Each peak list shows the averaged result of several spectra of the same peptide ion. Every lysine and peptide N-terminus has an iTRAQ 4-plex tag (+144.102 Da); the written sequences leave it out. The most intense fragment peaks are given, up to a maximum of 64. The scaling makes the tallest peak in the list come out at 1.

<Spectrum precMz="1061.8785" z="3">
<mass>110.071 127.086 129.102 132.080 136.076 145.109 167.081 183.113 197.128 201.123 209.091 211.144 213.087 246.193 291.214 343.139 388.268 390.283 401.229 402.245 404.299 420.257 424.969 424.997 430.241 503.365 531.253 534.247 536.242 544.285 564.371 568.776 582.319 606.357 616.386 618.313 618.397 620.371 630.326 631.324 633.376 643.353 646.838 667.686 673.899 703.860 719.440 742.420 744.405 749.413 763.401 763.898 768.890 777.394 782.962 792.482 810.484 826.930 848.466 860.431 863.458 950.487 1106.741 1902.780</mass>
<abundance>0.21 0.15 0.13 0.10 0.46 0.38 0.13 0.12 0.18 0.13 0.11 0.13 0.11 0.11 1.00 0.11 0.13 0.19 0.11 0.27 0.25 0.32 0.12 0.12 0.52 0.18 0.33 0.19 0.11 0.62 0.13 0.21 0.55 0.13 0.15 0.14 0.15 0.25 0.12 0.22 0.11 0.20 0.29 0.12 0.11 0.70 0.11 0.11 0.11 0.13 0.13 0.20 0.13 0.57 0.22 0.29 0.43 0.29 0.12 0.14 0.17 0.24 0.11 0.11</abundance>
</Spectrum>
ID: FKLDQQDENFVFSSFLSNESIEK
Estimated probability: 0.99
Other contenders: none in contention
PTMs: only the fixed ones | Elemental formula: C136[13C]9H219N32[15N]3O45 | Residues the ladder does not order: F1-K2, L3-D4, Q5-D7, F12-L16, S20-I21
Peak assignments:
* 145.11 = tag ion
* 291.21 = y1+
* 402.25 = y2-H2O+
* 420.26 = y2+
* 564.37 = b2+
* 582.32 = b7++
* 620.37 = y4+
* 646.84 = b8++
* 703.86 = b9++
* 749.41 = y5+
* 768.89 = b10-NH3++
* 777.39 = b10++
* 792.48 = b4+
* 826.93 = b11++
* 863.46 = y6+
* 950.49 = y7+

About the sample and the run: Organism of origin: Plasmodium falciparum. Precursor fragmentation: HCD.